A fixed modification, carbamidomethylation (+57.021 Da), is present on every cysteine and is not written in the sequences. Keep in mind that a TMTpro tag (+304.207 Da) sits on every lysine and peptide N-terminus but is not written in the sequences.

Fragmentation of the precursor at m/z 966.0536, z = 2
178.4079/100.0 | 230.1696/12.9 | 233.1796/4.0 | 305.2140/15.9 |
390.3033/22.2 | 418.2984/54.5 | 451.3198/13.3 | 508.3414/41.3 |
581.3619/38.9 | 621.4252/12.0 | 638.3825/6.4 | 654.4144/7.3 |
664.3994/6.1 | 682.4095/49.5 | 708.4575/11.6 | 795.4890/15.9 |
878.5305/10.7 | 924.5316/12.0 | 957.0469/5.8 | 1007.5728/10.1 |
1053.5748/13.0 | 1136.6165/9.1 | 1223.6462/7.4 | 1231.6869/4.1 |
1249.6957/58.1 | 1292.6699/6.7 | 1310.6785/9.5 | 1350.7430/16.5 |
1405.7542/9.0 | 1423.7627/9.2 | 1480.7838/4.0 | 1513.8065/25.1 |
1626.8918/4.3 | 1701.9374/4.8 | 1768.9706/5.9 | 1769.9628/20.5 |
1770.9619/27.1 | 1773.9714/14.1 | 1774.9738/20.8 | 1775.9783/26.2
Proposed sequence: IYTPVEESSIGK [secure, 99%]
Chemical formula: C75[13C]14H145N15[15N]4O27 | Explained intensity: 67% | Taxon: Homo sapiens | Observed mass: 1930.093 Da | Order not fixed by the main ion series: P4-V5
Marked peaks: 305.21 -> cleaved tag, 390.30 -> a1, 418.30 -> b1, 451.32 -> y1, 508.34 -> y2, 581.36 -> b2, 621.43 -> y3, 654.41 -> a3, 664.40 -> b3-H2O, 682.41 -> b3, 708.46 -> y4, 795.49 -> y5, 878.53 -> b5, 924.53 -> y6, 957.05 -> parent-H2O^2, 1007.57 -> b6, 1053.57 -> y7, 1136.62 -> b7, 1223.65 -> b8, 1231.69 -> y9-H2O, 1249.70 -> y9, 1292.67 -> b9-H2O, 1310.68 -> b9, 1350.74 -> y10, 1405.75 -> b10-H2O, 1423.76 -> b10, 1480.78 -> b11, 1513.81 -> y11

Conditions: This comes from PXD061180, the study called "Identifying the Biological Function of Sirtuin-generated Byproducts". Taxonomy: Homo sapiens. Conditions of this sample: strain: HCT116; material: cell lysate; extract: soluble fraction after 48-58 °C heat gradient; multiplexed treatments: water control, O-acetyl-ADP-ribose, ADP-ribose, nicotinamide, NAD, AMP (1 mM each). Protease for the digest: trypsin. The instrument in this experiment was Orbitrap Fusion Lumos; ions were fragmented by HCD.